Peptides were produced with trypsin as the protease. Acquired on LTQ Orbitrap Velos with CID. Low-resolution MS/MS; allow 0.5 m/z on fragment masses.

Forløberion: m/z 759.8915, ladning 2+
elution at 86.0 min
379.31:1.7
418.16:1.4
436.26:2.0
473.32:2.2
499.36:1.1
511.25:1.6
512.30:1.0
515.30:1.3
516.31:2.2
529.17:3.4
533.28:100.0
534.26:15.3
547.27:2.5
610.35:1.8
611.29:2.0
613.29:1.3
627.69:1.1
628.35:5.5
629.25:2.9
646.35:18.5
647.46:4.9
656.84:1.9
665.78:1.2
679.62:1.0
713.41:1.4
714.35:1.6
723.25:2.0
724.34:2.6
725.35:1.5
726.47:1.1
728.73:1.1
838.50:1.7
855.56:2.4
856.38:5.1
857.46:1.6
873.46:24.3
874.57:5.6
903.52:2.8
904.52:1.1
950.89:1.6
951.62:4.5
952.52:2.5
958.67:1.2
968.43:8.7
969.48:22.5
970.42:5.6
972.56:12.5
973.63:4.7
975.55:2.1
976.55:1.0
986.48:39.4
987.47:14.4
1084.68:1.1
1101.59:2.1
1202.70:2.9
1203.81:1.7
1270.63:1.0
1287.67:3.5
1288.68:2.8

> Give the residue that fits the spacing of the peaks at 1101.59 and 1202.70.
The spacing comes out at 101.11. That corresponds to threonine (T), residue mass 101.05.

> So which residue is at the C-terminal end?
R (arginine).

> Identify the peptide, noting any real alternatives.
GMQTEVLNIPGFGR [99%]

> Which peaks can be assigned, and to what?
436.26 = y4+, 516.31 = y5-NH3+, 529.17 = b5-H2O+, 533.28 = y5+, 534.26 = y5+ iso1, 547.27 = b5+, 646.35 = y6+ or b6+, 856.38 = b8-NH3+, 857.46 = b8-NH3+ iso1, 873.46 = y8+ or b8+, 968.43 = b9-H2O+, 969.48 = b9-NH3+, 970.42 = b9-NH3+ iso1, 972.56 = y9+, 973.63 = y9+ iso1, 986.48 = b9+, 987.47 = b9+ iso1, 1101.59 = y10+, 1202.70 = y11+, 1203.81 = y11+ iso1, 1287.67 = b12+, 1288.68 = b12+ iso1

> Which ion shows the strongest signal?
Identity of m/z 533.28: y5+ - the last 5 residues (PGFGR), charge 1+.

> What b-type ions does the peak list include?
b5, b9 and b12.

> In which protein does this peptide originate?
Chaperone protein DnaJ (dnaJ, Q601X8, Mesomycoplasma hyopneumoniae), residues 176 to 189.

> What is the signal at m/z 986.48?
The ion observed at m/z 986.48 is b9+. It represents the first 9 residues (GMQTEVLNI), charge 1+.